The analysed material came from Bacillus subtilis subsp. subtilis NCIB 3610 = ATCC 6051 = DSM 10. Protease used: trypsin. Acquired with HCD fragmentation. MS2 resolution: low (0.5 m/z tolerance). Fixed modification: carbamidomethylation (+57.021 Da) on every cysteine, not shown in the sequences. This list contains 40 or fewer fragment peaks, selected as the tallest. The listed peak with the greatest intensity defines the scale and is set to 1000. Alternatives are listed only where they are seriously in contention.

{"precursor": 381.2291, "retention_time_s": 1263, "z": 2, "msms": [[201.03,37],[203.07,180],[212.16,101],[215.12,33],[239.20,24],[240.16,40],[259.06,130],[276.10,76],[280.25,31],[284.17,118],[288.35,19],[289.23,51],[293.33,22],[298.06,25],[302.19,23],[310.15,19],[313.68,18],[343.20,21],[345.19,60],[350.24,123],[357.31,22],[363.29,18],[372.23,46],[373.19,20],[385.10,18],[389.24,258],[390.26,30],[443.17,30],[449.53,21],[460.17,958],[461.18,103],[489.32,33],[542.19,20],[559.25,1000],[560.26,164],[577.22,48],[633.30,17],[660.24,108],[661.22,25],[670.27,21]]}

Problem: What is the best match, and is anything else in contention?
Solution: TTVAITR (confident)

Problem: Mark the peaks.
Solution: b2 = 203.07; y2-NH3 = 259.06; y2 = 276.10; y5 2+ = 280.25; b3-H2O = 284.17; b3 = 302.19; y3 = 389.24; y3 isotope = 390.26; y4-NH3 = 443.17; y4 = 460.17; y4 isotope = 461.18; y5 = 559.25; y5 isotope = 560.26; y6 = 660.24; y6 isotope = 661.22

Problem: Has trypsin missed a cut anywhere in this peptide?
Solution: It has none.